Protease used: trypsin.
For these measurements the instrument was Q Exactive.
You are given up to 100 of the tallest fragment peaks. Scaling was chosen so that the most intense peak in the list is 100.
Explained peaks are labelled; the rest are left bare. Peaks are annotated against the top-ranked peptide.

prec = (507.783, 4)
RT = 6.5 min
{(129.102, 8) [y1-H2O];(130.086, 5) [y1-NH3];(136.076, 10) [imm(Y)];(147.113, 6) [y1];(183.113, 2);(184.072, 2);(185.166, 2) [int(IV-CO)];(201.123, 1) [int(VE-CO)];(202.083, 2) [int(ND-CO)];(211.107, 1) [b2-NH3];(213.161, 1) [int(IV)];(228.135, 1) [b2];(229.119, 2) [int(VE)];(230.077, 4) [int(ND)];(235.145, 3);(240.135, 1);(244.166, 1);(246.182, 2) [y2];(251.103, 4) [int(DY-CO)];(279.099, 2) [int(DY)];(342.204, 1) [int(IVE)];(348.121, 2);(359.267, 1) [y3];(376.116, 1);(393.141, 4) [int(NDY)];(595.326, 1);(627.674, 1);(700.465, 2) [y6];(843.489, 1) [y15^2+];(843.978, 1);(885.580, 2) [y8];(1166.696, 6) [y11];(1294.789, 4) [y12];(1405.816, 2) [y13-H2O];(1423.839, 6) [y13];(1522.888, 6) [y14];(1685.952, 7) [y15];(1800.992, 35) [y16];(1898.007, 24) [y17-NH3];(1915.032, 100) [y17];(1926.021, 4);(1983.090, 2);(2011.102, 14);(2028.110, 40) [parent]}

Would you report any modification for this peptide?
None.

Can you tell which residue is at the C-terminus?
That is lysine (K).

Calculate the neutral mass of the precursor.
(m/z − 1.00728) × 4 = 2027.103 Da.

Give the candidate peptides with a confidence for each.
INDYVEKGSHGKIVELVK, probability 0.99

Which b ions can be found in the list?
b2.

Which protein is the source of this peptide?
Alpha-1-antiproteinase (SERPINA1, P34955, Bos taurus), residues 179 to 196.

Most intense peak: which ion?
m/z 1915.032 corresponds to y17, i.e. the last 17 residues (NDYVEKGSHGKIVELVK), charge 1+.